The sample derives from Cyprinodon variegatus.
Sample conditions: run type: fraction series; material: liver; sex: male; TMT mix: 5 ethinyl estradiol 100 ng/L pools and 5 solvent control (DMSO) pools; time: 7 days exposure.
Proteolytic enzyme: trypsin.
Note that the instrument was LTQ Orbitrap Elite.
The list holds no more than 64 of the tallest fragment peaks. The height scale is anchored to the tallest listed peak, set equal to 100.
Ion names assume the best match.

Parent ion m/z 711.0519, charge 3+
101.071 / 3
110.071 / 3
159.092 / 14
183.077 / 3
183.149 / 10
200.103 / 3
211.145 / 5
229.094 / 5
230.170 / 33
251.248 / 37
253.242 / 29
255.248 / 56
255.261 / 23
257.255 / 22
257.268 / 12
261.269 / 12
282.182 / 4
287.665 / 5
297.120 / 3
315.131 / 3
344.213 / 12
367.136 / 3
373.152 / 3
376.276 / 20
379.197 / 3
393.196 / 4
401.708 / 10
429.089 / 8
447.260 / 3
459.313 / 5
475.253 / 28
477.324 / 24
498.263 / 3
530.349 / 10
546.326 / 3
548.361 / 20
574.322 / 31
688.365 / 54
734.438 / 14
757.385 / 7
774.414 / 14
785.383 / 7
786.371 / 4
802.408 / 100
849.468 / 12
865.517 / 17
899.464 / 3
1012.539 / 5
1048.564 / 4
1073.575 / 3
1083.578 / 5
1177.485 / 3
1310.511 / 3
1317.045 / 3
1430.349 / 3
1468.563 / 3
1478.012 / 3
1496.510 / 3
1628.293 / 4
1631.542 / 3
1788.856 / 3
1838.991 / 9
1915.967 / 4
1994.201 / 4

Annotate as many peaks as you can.
ion	m/z
y1	376.276
y2	477.324
y3	548.361
y4	734.438
y5	849.468
y7	1048.564
b1	344.213
b2	475.253
b3	574.322
b4	688.365
b5	802.408
b6	899.464
b7	1012.539
b8	1083.578
y2-H2O	459.313
y3-H2O	530.349
b5-NH3	785.383
a2	447.260
a3	546.326
a5	774.414
int PL-CO	183.149
int AQ	200.103
int PL	211.145
int NN	229.094
int PLA	282.182
int QAD	315.131
int ADW	373.152
immonium Q	101.071
immonium W	159.092
cleaved tag	230.170

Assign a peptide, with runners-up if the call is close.
(+229.16)-NMVNNPLAQADWATK(+229.16) (prob. 99%)